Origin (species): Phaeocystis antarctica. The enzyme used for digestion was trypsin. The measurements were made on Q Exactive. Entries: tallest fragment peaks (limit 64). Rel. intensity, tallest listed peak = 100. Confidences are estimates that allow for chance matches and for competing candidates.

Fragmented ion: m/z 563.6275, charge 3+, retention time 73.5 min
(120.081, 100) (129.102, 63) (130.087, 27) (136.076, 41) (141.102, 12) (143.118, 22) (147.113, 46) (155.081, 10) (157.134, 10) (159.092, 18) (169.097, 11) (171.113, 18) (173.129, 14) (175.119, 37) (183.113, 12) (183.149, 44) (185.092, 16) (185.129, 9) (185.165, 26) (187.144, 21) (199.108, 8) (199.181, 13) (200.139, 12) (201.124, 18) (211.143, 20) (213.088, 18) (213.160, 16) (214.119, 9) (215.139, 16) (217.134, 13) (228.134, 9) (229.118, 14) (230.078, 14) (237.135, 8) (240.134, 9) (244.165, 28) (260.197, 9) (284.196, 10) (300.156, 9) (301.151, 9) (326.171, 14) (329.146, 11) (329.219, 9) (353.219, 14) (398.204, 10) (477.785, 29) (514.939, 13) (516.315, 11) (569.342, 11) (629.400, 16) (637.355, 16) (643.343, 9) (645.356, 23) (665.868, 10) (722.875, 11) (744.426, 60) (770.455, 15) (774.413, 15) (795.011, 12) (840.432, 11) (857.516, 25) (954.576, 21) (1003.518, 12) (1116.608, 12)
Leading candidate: FPDGGVLTQHFETLK, probability 0.99
Modified residues: none; Calculated monoisotopic mass: 1687.8570 Da; Intensity explained: 30%; Bond coverage: 7 of 14; Species: Phaeocystis antarctica; Observed mass: 1687.861 Da; Residues whose order the peaks leave open: F1-P2, D3-V6, T8-Q9, F11-T13
Fragment ions: 120.081: immonium F, 129.102: y1-H2O, 147.113: y1, 130.087: y1-NH3, 637.355: y5, 774.413: y6, 230.078: internal-DGG, 217.134: a2, 1116.608: y9, 1003.518: y8, 329.146: internal-DGGV, 722.875: y13++, 214.119: internal-GGV, 260.197: y2, 237.135: y4-NH3++